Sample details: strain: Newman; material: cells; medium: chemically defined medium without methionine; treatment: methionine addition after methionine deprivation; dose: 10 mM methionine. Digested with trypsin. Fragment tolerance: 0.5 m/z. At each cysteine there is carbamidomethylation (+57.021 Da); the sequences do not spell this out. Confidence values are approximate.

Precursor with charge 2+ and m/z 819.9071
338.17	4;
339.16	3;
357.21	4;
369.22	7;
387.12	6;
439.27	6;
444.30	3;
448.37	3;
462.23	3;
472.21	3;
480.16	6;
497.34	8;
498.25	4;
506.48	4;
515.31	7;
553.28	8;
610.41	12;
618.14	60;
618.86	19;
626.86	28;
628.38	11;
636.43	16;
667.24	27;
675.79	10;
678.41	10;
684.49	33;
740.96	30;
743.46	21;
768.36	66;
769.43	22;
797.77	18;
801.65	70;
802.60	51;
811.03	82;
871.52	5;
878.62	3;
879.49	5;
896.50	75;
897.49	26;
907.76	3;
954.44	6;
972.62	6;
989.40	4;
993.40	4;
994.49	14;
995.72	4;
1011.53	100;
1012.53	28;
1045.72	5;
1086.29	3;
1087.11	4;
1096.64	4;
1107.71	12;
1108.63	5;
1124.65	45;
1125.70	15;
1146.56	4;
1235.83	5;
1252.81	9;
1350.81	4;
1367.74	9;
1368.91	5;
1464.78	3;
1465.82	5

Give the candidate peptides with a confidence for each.
GTIDQIDKTNNTYR, probability 99%

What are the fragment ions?
y2+ = 338.17, b4-H2O+ = 369.22, b4+ = 387.12, y3+ = 439.27, y8++ = 506.48, b5+ = 515.31, y4+ = 553.28, b6-H2O+ = 610.41, y10++ = 626.86, b6+ = 628.38, y5+ = 667.24, y11++ = 684.49, y12++ = 740.96, b7+ = 743.46, y6+ = 768.36, y6+ isotope = 769.43, precursor-H2O++ = 811.03, b8+ = 871.52, y7-H2O+ = 878.62, y7-NH3+ = 879.49, y7+ = 896.50, y7+ isotope = 897.49, b9-H2O+ = 954.44, b9+ = 972.62, y8-NH3+ = 994.49, y8+ = 1011.53, y8+ isotope = 1012.53, y9+ = 1124.65, y9+ isotope = 1125.70, y10+ = 1252.81, y11+ = 1367.74, y11+ isotope = 1368.91, b13+ = 1464.78

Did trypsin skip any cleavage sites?
Total missed: 1 (after K8).

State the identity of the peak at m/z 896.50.
The signal at m/z 896.50 corresponds to y7+, namely the last 7 residues (KTNNTYR), charge 1+.